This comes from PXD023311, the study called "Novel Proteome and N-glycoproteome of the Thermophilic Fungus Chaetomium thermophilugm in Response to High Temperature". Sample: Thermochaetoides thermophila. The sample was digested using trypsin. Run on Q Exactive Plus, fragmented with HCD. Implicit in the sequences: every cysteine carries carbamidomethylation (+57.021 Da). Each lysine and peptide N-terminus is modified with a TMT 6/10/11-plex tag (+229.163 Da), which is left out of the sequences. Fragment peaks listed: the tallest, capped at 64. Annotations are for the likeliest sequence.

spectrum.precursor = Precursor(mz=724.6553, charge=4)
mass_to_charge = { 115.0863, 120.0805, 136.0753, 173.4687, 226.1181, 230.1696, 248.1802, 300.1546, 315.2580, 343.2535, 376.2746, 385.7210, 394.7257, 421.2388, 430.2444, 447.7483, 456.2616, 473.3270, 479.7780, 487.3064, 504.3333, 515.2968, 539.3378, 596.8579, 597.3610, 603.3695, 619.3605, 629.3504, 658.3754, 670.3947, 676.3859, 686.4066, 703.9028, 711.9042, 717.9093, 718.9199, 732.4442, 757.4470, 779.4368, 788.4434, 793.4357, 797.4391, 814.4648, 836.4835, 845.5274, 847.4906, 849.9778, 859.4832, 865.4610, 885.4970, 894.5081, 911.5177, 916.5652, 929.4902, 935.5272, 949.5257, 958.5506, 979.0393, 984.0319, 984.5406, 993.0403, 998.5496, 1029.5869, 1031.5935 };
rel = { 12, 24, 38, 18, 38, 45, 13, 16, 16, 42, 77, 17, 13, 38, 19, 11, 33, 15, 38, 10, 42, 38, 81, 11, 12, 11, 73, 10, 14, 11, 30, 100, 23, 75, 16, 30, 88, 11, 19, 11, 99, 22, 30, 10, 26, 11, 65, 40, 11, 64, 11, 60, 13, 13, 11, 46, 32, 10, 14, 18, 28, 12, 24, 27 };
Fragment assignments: 376.2746 y1 | 539.3378 y2 | 686.4066 y3 | 814.4648 y4 | 911.5177 y5 | 456.2616 y5²⁺ | 998.5496 y6 | 343.2535 b1 | 603.3695 b3 | 865.4610 b5 | 676.3859 b7²⁺ | 711.9042 b8²⁺ | 793.4357 b9²⁺ | 849.9778 b10²⁺ | 885.4970 b11²⁺ | 949.5257 b12²⁺ | 993.0403 b13²⁺ | 797.4391 y4-NH3 | 447.7483 y5-NH3²⁺ | 984.0319 b13-H2O²⁺ | 315.2580 a1 | 226.1181 int PQ | 487.3064 int KE | 120.0805 imm. F | 136.0753 imm. Y | 230.1696 intact tag | 984.5406 b13-H2O²⁺ isotope
What it could be: {"LPYFDKEAYLAQSPQFYK": "90%"}
Modified residues: only the fixed ones
Monoisotopic mass: 2894.5827 Da
Bonds covered: 14 of 17
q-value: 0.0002
Source protein: Probable aspartate--tRNA ligase, cytoplasmic (CTHT_0014660, G0S1S7)
Precursor neutral mass: 2894.592 Da
Residues the ladder does not order: P2-Y3, F4-D5, K6-E7